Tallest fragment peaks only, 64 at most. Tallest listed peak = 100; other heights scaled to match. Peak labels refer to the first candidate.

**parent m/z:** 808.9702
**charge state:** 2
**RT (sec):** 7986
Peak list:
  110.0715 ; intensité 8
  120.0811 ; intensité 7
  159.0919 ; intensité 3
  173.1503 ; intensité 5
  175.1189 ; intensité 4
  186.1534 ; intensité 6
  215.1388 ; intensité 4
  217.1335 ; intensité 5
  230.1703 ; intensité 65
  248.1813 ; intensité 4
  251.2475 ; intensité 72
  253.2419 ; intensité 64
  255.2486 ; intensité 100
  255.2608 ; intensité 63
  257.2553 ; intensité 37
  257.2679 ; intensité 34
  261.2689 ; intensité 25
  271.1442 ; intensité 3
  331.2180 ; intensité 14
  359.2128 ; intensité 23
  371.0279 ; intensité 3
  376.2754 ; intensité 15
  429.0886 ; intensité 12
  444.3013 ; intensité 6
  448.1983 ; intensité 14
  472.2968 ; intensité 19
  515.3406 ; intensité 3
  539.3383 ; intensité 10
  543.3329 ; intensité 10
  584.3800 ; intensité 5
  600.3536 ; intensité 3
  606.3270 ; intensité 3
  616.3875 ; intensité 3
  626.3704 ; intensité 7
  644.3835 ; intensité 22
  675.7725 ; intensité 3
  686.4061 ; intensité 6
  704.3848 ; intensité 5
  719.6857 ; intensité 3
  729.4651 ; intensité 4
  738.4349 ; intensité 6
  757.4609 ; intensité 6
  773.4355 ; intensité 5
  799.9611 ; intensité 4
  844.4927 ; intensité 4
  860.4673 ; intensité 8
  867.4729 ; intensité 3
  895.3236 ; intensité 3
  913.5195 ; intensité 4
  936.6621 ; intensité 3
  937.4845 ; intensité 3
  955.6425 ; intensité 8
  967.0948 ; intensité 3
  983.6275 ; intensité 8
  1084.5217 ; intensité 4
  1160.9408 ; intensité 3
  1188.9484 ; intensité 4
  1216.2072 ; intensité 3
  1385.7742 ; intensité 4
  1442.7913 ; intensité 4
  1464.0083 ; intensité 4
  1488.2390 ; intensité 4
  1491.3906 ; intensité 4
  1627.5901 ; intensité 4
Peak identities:
376.2754,y1 +K(+229.16)
539.3383,y2 +Y
686.4061,y3 +F
773.4355,y4 +S
860.4673,y5 +S
359.2128,b1 +(+229.16)-E
472.2968,b2 +L
543.3329,b3 +A
644.3835,b4 +T
757.4609,b5 +I
844.4927,b6 +S
626.3704,b4-H2O
913.5195,b7-H2O
331.2180,a1
444.3013,a2
515.3406,a3
616.3875,a4
729.4651,a5
799.9611,precursor-H2O²⁺
120.0811,F immonium
230.1703,whole tag
ID: (+229.16)-ELATISSFYK(+229.16) - confident, 99%
Modifications: a TMT 6/10/11-plex tag on the N-terminus and a TMT 6/10/11-plex tag on K10 | Elemental formula: C70[13C]8H123N13[15N]2O21 | Monoisotopic mass: 1615.9227 Da | Mass error: +1.9 ppm | Cleavages seen: 9 of 9 | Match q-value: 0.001 | Measured neutral mass: 1615.926 Da

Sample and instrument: The sample material stems from Cyprinodon variegatus. The sample: run type: fraction series; material: liver; sex: male; TMT mix: 5 ethinyl estradiol 100 ng/L pools and 5 solvent control (DMSO) pools; time: 7 days exposure. Digestion protease: trypsin. Instrument used: LTQ Orbitrap Elite.